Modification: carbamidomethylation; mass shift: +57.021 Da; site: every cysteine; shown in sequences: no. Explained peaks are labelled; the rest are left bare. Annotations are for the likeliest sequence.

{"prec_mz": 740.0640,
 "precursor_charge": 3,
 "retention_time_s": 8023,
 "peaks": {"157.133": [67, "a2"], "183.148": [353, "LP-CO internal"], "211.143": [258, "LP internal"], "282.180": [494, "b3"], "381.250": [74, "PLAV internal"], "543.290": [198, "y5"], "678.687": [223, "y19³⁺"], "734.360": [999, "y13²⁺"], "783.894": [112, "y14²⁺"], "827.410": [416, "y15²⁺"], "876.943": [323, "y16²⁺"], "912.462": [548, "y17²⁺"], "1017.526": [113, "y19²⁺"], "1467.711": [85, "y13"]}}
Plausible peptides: {"ALPLAVSVPSHCALMKPAAER": "90%"}
Mods: only the fixed ones
Chemical formula: C97H164N28O27S2
Monoisotopic mass: 2217.1762 Da
Error: -2.7 ppm
Backbone bonds with an ion: 8 of 20
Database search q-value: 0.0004
Protein match: Malonyl CoA-acyl carrier protein transacylase (fabD, Q88LL7)
Protein positions: 192-212
Taxon: Pseudomonas putida
Residues the ladder does not order: A1-L2, P9-K16, P17-R21

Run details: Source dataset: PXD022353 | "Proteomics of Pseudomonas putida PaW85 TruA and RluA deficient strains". Organism: Pseudomonas putida KT2440. Experimental condition: strain: PaW85 (KT2440 isogenic); material: whole cells; genotype: wild type; medium: M9 glucose + casamino acids; time: mid-log phase. Proteolysis was carried out with trypsin. Acquired on LTQ Orbitrap XL.